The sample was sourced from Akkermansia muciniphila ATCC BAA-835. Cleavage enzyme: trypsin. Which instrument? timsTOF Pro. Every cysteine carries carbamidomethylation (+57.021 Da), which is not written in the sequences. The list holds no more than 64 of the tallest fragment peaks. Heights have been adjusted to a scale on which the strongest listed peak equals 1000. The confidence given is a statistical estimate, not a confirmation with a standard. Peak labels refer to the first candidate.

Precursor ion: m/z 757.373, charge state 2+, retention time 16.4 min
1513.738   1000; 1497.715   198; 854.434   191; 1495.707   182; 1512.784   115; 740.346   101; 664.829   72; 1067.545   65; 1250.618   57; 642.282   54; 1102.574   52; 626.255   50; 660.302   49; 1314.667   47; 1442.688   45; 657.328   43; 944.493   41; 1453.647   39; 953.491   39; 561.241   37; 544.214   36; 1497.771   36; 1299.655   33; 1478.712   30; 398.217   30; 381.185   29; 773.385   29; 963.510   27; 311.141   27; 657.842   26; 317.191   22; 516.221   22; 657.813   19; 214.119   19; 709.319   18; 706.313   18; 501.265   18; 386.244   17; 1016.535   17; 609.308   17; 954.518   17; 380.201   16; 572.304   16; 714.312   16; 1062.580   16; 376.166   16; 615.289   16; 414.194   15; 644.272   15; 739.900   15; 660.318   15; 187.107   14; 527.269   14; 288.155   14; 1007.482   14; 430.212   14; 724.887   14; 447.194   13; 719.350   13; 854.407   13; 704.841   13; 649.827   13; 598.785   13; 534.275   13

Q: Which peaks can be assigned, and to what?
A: 1513.738: p, 854.434: y7, 664.829: y11++, 1067.545: y9, 660.302: b6, 1442.688: y12, 953.491: y8, 561.241: b5, 544.214: b5-NH3, 398.217: y3, 381.185: y3-NH3, 773.385: b7, 609.308: y5-NH3, 380.201: y3-H2O, 447.194: b4, 534.275: y9++

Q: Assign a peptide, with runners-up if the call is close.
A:
  ANFNNVLDDIHNK [99%]